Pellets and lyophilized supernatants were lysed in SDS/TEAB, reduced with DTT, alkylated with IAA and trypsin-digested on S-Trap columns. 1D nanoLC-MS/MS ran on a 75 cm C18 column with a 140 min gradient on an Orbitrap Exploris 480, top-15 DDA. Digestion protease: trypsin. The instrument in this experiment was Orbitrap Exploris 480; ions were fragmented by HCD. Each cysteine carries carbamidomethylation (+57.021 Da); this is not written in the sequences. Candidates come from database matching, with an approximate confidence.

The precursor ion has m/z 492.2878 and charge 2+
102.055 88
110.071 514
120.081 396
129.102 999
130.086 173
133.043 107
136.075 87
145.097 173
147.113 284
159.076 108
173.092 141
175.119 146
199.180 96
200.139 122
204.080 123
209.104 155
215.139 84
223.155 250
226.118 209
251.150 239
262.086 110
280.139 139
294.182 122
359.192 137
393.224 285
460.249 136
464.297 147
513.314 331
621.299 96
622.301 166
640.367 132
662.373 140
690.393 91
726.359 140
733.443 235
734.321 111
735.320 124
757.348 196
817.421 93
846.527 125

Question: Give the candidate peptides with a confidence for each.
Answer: HLAASPLFK, probability 0.99

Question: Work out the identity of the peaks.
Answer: 147.11 (y1) | 294.18 (y2) | 251.15 (b2) | 393.22 (b4) | 690.39 (b7) | 129.10 (y1-18) | 130.09 (y1-17) | 223.16 (a2) | 110.07 (imm. H) | 120.08 (imm. F)

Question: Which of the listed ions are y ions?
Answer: y1 and y2.

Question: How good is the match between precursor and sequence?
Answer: Error +1.1 ppm vs. calculated m/z 492.2873.